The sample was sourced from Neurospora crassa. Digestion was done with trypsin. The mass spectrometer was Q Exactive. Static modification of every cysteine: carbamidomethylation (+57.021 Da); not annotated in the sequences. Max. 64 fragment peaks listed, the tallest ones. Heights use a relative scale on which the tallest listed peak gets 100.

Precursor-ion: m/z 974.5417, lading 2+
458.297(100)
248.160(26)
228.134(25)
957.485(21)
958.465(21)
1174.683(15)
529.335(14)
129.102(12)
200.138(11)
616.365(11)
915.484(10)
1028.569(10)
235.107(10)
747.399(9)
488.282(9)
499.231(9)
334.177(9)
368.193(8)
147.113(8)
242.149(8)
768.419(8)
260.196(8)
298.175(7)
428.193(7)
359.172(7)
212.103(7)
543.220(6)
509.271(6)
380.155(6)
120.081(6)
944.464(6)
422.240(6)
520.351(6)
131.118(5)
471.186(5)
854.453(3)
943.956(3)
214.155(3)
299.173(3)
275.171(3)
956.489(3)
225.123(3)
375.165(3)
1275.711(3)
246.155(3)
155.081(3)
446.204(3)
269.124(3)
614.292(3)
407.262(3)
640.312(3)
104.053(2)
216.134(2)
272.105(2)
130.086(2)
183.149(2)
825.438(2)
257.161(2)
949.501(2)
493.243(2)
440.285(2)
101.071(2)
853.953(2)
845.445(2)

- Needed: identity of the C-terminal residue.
  Lysine, i.e. K.

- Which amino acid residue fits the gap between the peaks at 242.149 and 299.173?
  Delta = 57.024; match: glycine (G) (residue mass 57.021).

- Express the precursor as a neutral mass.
  In daltons, 1947.069, from (m/z − 1.00728) × 2.

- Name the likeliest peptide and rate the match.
  IQGPNYTPGKKEDLFIK
Probability: 0.90
Other candidates: n/a

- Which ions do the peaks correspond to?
  101.071,immonium Q
120.081,immonium F
129.102,y1-H2O+
130.086,y1-NH3+
147.113,y1+
214.155,a2+
225.123,b2-NH3+
242.149,b2+
260.196,y2+
299.173,b3+
407.262,y3+
493.243,b5-NH3+
520.351,y4+
747.399,y6-NH3+
768.419,y13-NH3++
825.438,y14++
845.445,y15-NH3++
853.953,y15++
854.453,y15++ 13C
1174.683,y10+
1275.711,y11+

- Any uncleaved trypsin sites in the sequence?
  Yes: after K10 and K11 (2 in all).

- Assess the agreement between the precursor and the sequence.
  The m/z should be 974.5306 in theory, so the error is +11.4 ppm.

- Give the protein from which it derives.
  Elongation factor 2 (cot-3, Q96X45), residues 414 to 430.